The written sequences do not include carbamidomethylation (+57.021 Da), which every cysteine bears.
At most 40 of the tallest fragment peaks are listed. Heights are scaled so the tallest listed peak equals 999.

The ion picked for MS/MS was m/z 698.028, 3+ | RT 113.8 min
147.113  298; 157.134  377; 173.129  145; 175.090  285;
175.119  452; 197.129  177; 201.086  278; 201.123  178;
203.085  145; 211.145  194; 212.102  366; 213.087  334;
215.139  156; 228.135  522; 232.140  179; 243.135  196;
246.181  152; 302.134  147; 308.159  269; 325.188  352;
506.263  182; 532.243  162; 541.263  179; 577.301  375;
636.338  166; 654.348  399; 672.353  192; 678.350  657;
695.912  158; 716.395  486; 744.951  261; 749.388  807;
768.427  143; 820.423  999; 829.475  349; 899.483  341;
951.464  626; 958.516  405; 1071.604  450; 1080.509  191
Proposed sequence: ETVQTLLNLEMAATAEMVK, probability 0.99
Monoisotopic mass: 2091.0592 Da
Matched intensity: 64%
Backbone bonds with an ion: 11 of 18
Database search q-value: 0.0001
Protein: Pyridoxine 5'-phosphate synthase (pdxJ, Q1D499)
Position in protein: 68-86
Labelled peaks: 147.113 y1, 246.181 y2, 506.263 y4, 577.301 y5, 678.350 y6, 749.388 y7, 820.423 y8, 951.464 y9, 1080.509 y10, 672.353 b6, 899.483 b8, 532.243 y10-NH3++, 213.087 b2-H2O, 541.263 b5-H2O, 654.348 b6-H2O, 173.129 TV-CO internal, 175.090 MA-CO internal, 197.129 TL-H2O internal, 201.086 AE internal, 201.123 TV internal, 203.085 MA internal, 215.139 TL internal, 228.135 VQ internal, 243.135 LE internal, 302.134 TAE internal

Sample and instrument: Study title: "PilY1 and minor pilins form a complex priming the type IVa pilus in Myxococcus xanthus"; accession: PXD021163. The material is from Myxococcus xanthus DK 1622. The peptides come from proteins digested with trypsin. Measured on Q Exactive.